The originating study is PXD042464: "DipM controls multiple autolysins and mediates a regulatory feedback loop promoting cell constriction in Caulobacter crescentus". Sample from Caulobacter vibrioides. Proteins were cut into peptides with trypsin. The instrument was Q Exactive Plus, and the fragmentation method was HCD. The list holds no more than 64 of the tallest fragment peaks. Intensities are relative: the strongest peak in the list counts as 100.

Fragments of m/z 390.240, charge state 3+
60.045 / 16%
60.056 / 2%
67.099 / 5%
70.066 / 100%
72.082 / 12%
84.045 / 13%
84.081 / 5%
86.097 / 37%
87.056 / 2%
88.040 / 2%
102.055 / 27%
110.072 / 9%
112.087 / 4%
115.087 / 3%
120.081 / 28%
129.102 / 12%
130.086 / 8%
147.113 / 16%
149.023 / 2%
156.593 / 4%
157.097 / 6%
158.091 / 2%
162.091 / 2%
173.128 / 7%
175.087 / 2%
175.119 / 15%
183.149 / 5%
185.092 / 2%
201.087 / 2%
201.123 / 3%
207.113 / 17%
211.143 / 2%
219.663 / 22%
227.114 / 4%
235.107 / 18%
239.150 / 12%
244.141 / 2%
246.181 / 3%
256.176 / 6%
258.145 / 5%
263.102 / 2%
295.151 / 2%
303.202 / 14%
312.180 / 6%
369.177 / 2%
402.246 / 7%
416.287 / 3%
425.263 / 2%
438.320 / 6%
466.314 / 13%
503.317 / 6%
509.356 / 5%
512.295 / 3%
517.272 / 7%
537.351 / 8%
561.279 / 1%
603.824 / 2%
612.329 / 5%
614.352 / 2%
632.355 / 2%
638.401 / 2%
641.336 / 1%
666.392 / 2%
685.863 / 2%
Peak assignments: 60.05 [Imm-S], 70.07 [Imm-P], 72.08 [Imm-V], 84.05 [Imm-E-H2O], 84.08 [Imm-K-NH3], 86.10 [Imm-L/I], 102.06 [Imm-E], 112.09 [Imm-R-NH3], 120.08 [b2-NH3++], 129.10 [y1-H2O], 130.09 [y1-NH3], 147.11 [y1], 157.10 [int(GV)], 173.13 [int(SI-CO)], 183.15 [int(PL-CO)], 201.09 [int(AE)], 201.12 [int(SI)], 211.14 [int(PL)], 239.15 [b2-NH3], 246.18 [y2], 256.18 [b2], 258.15 [int(SIG)], 303.20 [y3], 416.29 [y4], 438.32 [a4], 466.31 [b4], 503.32 [y5], 509.36 [a5], 537.35 [b5], 614.35 [y6-H2O], 632.36 [y6], 638.40 [a6], 666.39 [b6]
Best match: VRPLAESIGVK [0.99]
Modifications: none
Elemental formula: C52H93N15O15
Theoretical neutral mass: 1167.6976 Da
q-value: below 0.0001
From protein: Enoyl-[acyl-carrier-protein] reductase [NADH] (fabI, A0A0H3CEH0)
Position in protein: 57-67
Taxon: Caulobacter vibrioides
Neutral mass: 1167.698 Da